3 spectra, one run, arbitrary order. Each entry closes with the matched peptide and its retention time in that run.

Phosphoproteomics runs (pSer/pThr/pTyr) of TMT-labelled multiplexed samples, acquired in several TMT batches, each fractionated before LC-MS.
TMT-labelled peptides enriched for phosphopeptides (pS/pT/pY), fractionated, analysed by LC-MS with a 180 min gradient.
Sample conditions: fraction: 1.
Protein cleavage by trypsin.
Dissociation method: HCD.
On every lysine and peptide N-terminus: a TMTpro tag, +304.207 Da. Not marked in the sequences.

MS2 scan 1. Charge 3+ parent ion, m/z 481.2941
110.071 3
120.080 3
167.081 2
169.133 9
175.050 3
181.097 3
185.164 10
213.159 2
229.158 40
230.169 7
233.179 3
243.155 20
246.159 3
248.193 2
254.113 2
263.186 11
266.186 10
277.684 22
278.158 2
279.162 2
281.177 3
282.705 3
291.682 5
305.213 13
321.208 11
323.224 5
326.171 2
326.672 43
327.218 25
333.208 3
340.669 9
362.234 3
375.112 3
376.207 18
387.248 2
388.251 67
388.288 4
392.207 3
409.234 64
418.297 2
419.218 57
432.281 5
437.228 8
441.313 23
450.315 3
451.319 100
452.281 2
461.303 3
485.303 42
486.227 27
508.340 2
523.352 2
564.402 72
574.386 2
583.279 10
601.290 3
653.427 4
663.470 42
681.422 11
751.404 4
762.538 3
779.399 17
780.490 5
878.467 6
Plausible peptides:
- T[+79.9663]PPVVIK	high, 99%
Peak annotations: y2²⁺ (282.705) | tag ion (305.213) | y1 (451.319) | b2-H3PO4 (485.303) | b1 (486.227) | y2 (564.402) | b2 (583.279) | y3 (663.470) | b4-H3PO4 (681.422) | a4 (751.404) | y4 (762.538) | b4 (779.399) | b5-H3PO4 (780.490) | b5 (878.467)
RT: 97.8 min

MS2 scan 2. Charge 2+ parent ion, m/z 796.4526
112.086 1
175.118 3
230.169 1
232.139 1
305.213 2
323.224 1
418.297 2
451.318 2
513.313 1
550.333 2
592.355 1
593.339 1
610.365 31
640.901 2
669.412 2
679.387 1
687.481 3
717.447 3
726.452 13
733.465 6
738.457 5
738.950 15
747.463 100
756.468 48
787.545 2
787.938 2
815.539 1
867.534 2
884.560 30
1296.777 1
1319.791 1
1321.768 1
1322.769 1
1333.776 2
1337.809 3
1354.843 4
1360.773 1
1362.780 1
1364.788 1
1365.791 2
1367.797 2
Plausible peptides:
- LLRQS[+79.9663]PPLAGR	high, 99%
Peak annotations: Imm-R-NH3 (112.086) | y1 (175.118) | y2 (232.139) | tag ion (305.213) | b1 (418.297) | y5 (513.313) | y6-NH3 (593.339) | y6 (610.365) | y7-H3PO4 (679.387) | b3 (687.481) | parent-H3PO4²⁺ (747.463) | a4 (787.545) | parent-NH3²⁺ (787.938) | b4 (815.539) | b5-H3PO4 (884.560) | b9 (1360.773)
RT: 79.8 min

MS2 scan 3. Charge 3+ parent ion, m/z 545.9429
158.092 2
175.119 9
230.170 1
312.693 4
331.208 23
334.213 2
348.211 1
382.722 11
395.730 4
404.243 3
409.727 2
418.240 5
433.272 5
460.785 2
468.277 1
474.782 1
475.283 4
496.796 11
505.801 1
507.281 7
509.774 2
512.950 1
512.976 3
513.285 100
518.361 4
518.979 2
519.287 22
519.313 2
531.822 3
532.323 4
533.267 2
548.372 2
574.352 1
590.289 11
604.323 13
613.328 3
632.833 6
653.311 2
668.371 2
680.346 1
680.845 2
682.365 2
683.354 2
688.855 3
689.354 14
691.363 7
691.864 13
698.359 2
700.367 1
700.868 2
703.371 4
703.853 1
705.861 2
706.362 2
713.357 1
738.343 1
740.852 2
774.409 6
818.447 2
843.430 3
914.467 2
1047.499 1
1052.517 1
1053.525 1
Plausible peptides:
- YRAS[+79.9663]ALGSDGVR	high, 99%
Peak annotations: y1-NH3 (158.092) | y1 (175.119) | b2²⁺ (312.693) | y3 (331.208) | b3²⁺ (348.211) | b4-H3PO4²⁺ (382.722) | b5-H3PO4²⁺ (418.240) | b1 (468.277) | b6-H3PO4²⁺ (474.782) | parent-H3PO4³⁺ (513.285) | y5 (533.267) | y6 (590.289) | b9-H3PO4²⁺ (604.323) | b10-H3PO4²⁺ (632.833) | b9²⁺ (653.311) | b11-H3PO4²⁺ (682.365) | y7 (703.371) | y8 (774.409) | y9-H3PO4 (843.430) | y10-H3PO4 (914.467)
RT: 61.0 min